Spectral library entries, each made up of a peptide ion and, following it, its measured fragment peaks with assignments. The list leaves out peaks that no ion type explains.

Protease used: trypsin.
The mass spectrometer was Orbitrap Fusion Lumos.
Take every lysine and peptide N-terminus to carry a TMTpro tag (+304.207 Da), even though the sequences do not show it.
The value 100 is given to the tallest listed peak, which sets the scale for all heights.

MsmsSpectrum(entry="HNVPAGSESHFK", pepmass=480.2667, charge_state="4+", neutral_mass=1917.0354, mz_array=[822.478, 735.448, 655.385, 632.337, 627.390, 623.333, 598.390, 583.811, 556.317, 548.292, 528.325, 451.321, 442.274, 442.194, 414.279, 411.743, 368.227, 328.196, 313.151, 305.214, 278.662, 226.119, 221.641, 169.097, 141.102, 110.071], intensity_array=[8, 12, 12, 31, 6, 5, 43, 23, 38, 16, 4, 35, 74, 4, 12, 7, 13, 12, 4, 10, 100, 4, 37, 7, 6, 14], annotation=["y4", "y3", "b3", "y9++", "a3", "y9-H2O++", "y2", "y8++", "b2", "y7++", "a2", "y1", "b1", "internal PAGSE", "a1", "y4++", "y3++", "b3++", "internal PAGS", "whole tag", "b2++", "internal PAG", "b1++", "internal PA", "internal PA-CO", "imm(H)"])
Confidence: 99%

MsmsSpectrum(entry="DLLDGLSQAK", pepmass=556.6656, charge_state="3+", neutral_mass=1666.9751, mz_array=[818.456, 761.434, 737.449, 650.415, 646.410, 633.387, 533.324, 522.356, 504.345, 451.319, 420.239, 305.214], intensity_array=[93, 35, 17, 24, 33, 19, 50, 99, 30, 100, 19, 37], annotation=["b5", "b4", "y4", "y3", "b3", "y3-NH3", "b2", "y2", "y2-H2O", "y1", "b1", "whole tag"])
Confidence: 99%

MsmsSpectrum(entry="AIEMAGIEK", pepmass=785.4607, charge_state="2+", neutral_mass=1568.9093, mz_array=[1194.667, 1119.598, 1081.581, 990.555, 962.570, 952.544, 877.475, 821.507, 820.453, 792.456, 776.456, 750.467, 749.415, 721.424, 693.446, 618.376, 580.361, 489.335, 461.340, 451.318, 376.251, 348.256, 305.213], intensity_array=[36, 55, 46, 50, 14, 62, 68, 53, 61, 11, 18, 71, 58, 18, 29, 100, 69, 69, 18, 85, 97, 18, 49], annotation=["y8", "b8", "y7", "b7", "a7", "y6", "b6", "y5", "b5", "a5", "p-H2O++", "y4", "b4", "a4", "y3", "b3", "y2", "b2", "a2", "y1", "b1", "a1", "whole tag"])
Confidence: 99%

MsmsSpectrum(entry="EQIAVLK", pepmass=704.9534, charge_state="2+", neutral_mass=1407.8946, mz_array=[975.650, 958.591, 847.594, 845.504, 746.436, 734.509, 675.399, 663.471, 647.405, 564.403, 562.315, 451.319, 434.257, 406.262, 305.214], intensity_array=[21, 49, 25, 72, 78, 66, 77, 31, 27, 67, 60, 100, 49, 14, 31], annotation=["y6", "b6", "y5", "b5", "b4", "y4", "b3", "y3", "a3", "y2", "b2", "y1", "b1", "a1", "whole tag"])
Confidence: 99%

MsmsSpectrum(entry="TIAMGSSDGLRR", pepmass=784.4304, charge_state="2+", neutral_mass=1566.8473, mz_array=[1393.735, 1375.724, 1365.746, 1237.631, 1067.535, 1049.521, 1031.498, 775.425, 697.374, 688.367, 590.383, 519.345, 501.325, 484.297, 483.313, 406.261, 327.213, 175.119], intensity_array=[29, 6, 5, 5, 24, 3, 3, 100, 18, 2, 9, 7, 30, 5, 2, 11, 2, 31], annotation=["b11", "b11-H2O", "a11", "b10", "b8", "y10", "y10-H2O", "p-H2O++", "b11++", "b11-H2O++", "b3", "b2", "y4", "y4-NH3", "y4-H2O", "b1", "internal GLR", "y1"])
Confidence: 99%